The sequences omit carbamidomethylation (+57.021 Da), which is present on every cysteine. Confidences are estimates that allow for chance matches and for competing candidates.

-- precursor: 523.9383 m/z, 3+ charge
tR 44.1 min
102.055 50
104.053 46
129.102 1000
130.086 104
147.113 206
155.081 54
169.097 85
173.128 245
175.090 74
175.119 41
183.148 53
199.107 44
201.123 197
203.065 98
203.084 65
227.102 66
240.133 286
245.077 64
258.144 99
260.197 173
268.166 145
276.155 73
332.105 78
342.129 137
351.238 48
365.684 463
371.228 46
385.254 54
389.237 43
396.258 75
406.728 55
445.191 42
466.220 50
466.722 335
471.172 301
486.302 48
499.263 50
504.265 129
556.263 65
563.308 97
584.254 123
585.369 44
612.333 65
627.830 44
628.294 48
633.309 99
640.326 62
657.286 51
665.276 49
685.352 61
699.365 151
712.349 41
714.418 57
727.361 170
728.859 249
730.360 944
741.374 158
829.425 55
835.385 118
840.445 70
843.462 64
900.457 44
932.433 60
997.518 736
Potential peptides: {"ISDEKPAVPEDEIK": "99%"}
Molecular formula: C68H112N16O26
Matched intensity: 78%
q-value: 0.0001
Species: Marchantia polymorpha
Precursor neutral mass: 1568.793 Da
Marked peaks: {"Imm-E": 102.055, "y1-H2O": 129.102, "y1-NH3": 130.086, "y1": 147.113, "internal PA": 169.097, "a2": 173.128, "internal PE-CO": 199.107, "b2": 201.123, "internal SD": 203.065, "internal PE": 227.102, "internal EK-H2O": 240.133, "internal DE": 245.077, "internal EK": 258.144, "y2": 260.197, "internal PAV": 268.166, "internal SDE": 332.105, "internal PED": 342.129, "y6++": 365.684, "y3-H2O": 371.228, "y3": 389.237, "internal KPAV": 396.258, "b4": 445.191, "internal PEDE": 471.172, "y9++": 499.263, "y4": 504.265, "b5-NH3": 556.263, "y10++": 563.308, "internal PEDEI": 584.254, "y11++": 627.830, "y5": 633.309, "b13++": 712.349, "y13++": 728.859, "y6": 730.360, "b7": 741.374, "y7": 829.425, "b8": 840.445, "y8": 900.457, "y9": 997.518}

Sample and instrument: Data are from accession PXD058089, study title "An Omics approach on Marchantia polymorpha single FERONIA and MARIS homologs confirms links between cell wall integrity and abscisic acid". The sample analysed here came from Marchantia polymorpha. Sample details: run type: fraction series; material: thallus with rhizoids; pooled conditions: Tak-1, Tak-2, Mpfer-1, Mpmri-1; extract: strong cation exchange fractionation; fraction: SCX fraction 5. Digestion enzyme: trypsin. The measurements used Q Exactive Plus as the mass spectrometer and HCD for fragmentation.